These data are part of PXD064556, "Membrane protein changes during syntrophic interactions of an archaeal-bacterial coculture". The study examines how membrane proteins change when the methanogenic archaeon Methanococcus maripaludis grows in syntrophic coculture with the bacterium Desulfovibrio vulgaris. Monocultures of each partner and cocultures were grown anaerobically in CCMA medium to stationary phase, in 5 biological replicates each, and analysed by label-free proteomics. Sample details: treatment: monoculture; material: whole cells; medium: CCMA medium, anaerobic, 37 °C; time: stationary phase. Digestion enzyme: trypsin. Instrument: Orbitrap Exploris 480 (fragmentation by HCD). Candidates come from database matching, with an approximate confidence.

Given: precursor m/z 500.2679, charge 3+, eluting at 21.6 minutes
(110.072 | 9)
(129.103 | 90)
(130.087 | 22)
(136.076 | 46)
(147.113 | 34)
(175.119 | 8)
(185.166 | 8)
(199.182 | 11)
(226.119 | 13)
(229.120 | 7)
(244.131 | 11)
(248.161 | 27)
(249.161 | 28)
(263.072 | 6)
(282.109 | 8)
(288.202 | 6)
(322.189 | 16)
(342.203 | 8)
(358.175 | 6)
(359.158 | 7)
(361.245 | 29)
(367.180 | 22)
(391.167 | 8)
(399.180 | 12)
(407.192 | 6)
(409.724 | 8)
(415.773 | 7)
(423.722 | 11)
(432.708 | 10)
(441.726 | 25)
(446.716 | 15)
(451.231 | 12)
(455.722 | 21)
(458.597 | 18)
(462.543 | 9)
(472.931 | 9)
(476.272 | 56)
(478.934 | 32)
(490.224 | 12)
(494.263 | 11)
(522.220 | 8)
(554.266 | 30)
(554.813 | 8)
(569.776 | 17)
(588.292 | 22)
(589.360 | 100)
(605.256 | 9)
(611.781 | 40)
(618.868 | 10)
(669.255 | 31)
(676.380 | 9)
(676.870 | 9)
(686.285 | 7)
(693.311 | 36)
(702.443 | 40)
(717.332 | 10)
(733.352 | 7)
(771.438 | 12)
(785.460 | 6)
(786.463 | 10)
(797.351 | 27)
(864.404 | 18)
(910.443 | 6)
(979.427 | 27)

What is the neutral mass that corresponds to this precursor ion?
1497.782 Da, which is the difference m/z − 1.00728 multiplied by 3.

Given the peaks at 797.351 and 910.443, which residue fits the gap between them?
The gap equals 113.092 and corresponds to leucine or isoleucine (L/I), which has a residue mass of 113.084.

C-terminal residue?
Lysine, i.e. K.

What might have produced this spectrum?
M(ox)DKYDKIIDLTK [0.99]

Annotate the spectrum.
{"129.103": "y1-H2O", "130.087": "y1-NH3", "136.076": "Imm-Y", "147.113": "y1", "229.120": "internal ID", "244.131": "internal DK", "248.161": "y2", "263.072": "b2", "342.203": "internal IID", "361.245": "y3", "391.167": "b3", "399.180": "b6++", "407.192": "internal DKY", "415.773": "y7++", "446.716": "b7-H2O++", "455.722": "b7++", "476.272": "y4", "478.934": "precursor-CH4SO+++", "494.263": "precursor-H2O+++", "522.220": "internal DKYD", "554.813": "y9++", "569.776": "b9++", "589.360": "y5", "605.256": "b5-CH4SO", "618.868": "y10++", "669.255": "b5", "676.380": "y11++", "702.443": "y6", "733.352": "b6-CH4SO", "797.351": "b6", "910.443": "b7"}
Probably mixed in: LYDKDFEHEFR [z=3] - y1 175.119, y2 322.189, y3 451.231, y4 588.292, y5 717.332, y6 864.404, y7 979.427